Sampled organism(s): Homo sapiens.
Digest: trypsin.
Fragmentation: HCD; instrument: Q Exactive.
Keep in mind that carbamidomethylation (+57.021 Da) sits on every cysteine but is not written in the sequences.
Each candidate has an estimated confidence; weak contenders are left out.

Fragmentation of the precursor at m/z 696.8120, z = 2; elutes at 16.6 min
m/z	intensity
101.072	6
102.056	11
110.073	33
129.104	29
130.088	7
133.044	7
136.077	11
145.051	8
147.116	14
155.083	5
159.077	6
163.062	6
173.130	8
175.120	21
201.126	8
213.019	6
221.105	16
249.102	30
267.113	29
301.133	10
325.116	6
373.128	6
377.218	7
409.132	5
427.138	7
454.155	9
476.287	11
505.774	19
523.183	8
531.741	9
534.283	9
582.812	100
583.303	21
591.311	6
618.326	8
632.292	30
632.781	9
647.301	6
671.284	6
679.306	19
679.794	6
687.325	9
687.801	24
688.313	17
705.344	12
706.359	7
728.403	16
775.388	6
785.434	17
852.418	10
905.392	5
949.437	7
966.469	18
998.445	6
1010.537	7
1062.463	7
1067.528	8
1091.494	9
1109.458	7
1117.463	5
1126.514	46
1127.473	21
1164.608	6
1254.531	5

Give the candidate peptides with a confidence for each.
EHCNFNDVTTR [very strong, 99%]

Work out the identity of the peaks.
mz,ion
102.056,a1
110.073,imm H
133.044,imm C(cam)
175.120,y1
249.102,b2-H2O
267.113,b2
377.218,y3
409.132,b3-H2O
427.138,b3
476.287,y4
523.183,b4-H2O
591.311,y5
632.292,y10^2
687.801,prec-H2O^2
688.313,y6-NH3
705.344,y6
852.418,y7
949.437,y8-NH3
966.469,y8
1109.458,y9-NH3
1117.463,b9
1126.514,y9

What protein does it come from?
CD59 glycoprotein (CD59, P13987), residues 68 to 78.